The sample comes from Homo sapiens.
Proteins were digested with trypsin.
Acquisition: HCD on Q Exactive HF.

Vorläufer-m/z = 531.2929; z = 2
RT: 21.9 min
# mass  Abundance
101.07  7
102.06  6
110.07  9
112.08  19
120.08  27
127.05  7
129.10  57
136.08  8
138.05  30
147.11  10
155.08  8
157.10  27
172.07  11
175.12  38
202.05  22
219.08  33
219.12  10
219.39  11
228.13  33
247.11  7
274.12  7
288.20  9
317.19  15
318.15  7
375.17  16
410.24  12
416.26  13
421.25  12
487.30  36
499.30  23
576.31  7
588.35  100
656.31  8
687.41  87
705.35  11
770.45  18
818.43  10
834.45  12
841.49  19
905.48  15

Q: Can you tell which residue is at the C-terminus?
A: Arginine, R.

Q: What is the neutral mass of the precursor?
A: Subtract 1.00728 from the m/z and multiply the result by 2: 1060.571 Da.

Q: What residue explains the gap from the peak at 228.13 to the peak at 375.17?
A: With a residue mass of 147.04, methionine (M) with oxidation matches the gap of 147.04.

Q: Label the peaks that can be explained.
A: 175.12 (y1), 317.19 (y3), 416.26 (y4), 487.30 (y5), 588.35 (y6), 687.41 (y7), 834.45 (y8), 905.48 (y9), 157.10 (b2), 228.13 (b3), 375.17 (b4), 770.45 (y8-CH4SO), 841.49 (y9-CH4SO), 410.24 (b5-CH4SO), 129.10 (a2), 499.30 (prec-CH4SO^2+), 219.08 (AM(ox) internal), 219.12 (M(ox)V-CO internal), 247.11 (M(ox)V internal), 318.15 (VAM(ox) internal)

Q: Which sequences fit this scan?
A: GVAM(ox)VTAVAAR, probability 99%

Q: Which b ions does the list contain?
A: b2, b3 and b4.

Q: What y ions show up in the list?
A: y1, y3, y4, y5, y6, y7, y8 and y9.

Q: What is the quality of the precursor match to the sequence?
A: We calculate m/z 531.2922, so the error is +1.3 ppm.